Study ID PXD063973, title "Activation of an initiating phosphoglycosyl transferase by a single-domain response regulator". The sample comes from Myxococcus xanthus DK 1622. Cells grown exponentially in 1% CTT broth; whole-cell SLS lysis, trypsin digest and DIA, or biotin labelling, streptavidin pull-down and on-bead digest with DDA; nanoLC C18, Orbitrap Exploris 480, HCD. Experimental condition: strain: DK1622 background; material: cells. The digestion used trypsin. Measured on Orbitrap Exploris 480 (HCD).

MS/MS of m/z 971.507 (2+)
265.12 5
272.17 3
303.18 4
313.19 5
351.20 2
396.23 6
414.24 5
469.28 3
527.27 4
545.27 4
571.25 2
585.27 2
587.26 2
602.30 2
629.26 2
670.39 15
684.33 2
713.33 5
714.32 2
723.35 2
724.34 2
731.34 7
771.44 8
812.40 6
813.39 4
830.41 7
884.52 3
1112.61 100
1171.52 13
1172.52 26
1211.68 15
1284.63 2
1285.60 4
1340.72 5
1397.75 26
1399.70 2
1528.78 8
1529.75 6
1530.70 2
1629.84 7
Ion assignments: 272.17 y2 | 670.39 y6 | 771.44 y7 | 884.52 y8 | 1112.61 y10 | 1211.68 y11 | 1340.72 y12 | 1397.75 y13 | 1528.78 y14 | 1629.84 y15 | 313.19 b3 | 414.24 b4 | 545.27 b5 | 602.30 b6 | 731.34 b7 | 830.41 b8 | 396.23 b4-H2O | 527.27 b5-H2O | 585.27 b6-NH3 | 713.33 b7-H2O | 714.32 b7-NH3 | 812.40 b8-H2O | 813.39 b8-NH3
Proposed peptide: ALQTMGEVPMLTPLSTPR (confidence 0.99)
Mods: none
Calculated mass: 1941.0064 Da
Matched intensity: 76%